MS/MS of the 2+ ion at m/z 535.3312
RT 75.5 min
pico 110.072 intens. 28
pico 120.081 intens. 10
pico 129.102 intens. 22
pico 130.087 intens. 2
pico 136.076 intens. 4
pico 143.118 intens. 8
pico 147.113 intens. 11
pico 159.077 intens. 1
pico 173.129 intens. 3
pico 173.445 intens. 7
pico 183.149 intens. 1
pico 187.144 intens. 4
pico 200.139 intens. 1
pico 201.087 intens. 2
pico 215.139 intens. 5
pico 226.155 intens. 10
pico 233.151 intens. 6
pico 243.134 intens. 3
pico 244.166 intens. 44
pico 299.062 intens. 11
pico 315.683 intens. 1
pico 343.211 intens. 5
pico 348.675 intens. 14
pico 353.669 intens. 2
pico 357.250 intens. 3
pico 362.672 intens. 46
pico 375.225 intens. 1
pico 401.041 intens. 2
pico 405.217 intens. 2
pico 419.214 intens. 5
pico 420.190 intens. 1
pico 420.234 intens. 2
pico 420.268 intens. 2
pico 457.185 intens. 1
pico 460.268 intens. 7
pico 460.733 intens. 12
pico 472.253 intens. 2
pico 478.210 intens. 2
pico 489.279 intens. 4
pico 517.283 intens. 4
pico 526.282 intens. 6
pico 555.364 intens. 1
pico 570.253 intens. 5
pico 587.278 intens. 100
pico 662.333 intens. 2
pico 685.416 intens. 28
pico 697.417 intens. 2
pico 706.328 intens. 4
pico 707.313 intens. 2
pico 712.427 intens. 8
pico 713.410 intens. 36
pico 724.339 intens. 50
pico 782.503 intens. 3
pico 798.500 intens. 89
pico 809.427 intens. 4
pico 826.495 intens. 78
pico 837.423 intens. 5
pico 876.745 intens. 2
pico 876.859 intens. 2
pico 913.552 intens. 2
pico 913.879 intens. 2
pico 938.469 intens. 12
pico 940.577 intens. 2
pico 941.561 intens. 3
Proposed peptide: GVFRGPVLPK
Estimated confidence: 0.99
Alternative assignments: none found
Molecular formula: C51H84N14O11
Theoretical neutral mass: 1068.6444 Da
Error: +3.2 ppm
Explained intensity: 45%
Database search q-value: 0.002
Taxon: Homo sapiens
Stretches of unproven order: G1-R4, G5-V7
Annotation:
- y1, 147.113
- y2, 244.166
- y3, 357.250
- b4, 460.268
- b7, 713.410
- b8, 826.495
- y1-NH3, 130.087
- y2-H2O, 226.155
- a2, 129.102
- a7, 685.416
- a8, 798.500
- imm. F, 120.081

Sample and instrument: The analysed material came from Homo sapiens. Protease digestion: not performed. Spectra from Orbitrap Fusion.